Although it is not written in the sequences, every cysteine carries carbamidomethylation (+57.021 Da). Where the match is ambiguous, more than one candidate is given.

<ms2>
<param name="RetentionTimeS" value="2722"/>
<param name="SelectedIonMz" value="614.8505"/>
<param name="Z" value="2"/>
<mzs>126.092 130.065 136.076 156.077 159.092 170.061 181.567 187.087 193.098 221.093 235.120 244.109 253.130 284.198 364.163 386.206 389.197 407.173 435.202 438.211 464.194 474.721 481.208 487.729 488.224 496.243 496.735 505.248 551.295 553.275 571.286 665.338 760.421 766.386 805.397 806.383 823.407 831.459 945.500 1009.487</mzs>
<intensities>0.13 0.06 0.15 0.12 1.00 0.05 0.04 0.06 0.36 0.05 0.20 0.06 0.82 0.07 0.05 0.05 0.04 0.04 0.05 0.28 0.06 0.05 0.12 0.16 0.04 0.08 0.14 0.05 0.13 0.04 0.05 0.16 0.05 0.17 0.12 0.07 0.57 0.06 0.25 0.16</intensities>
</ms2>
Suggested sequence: IK[Acetyl]NATEELLR
Confidence: 0.85
Next best: none of these 0.15
Modifications: acetylation on K2 | Theoretical neutral mass: 1227.6823 Da | Mass error: +3.4 ppm | Bonds covered: 3 of 9 | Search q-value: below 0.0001 | Species: Saccharomyces cerevisiae
Ions assigned: imm(K(ac)-NH3) at 126.092; b2 at 284.198; y6 at 760.421; y7 at 831.459; y8 at 945.500

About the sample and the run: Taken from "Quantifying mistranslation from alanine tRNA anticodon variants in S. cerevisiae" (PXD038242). The biological source of the sample is Saccharomyces cerevisiae. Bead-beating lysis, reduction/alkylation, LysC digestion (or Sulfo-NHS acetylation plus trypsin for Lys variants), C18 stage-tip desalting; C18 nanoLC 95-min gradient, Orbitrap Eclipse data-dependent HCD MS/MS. Recorded for this sample: material: cells; medium: medium lacking leucine and uracil. The proteins were cleaved with trypsin. The mass spectrometer used was Orbitrap Eclipse, with HCD as the fragmentation method.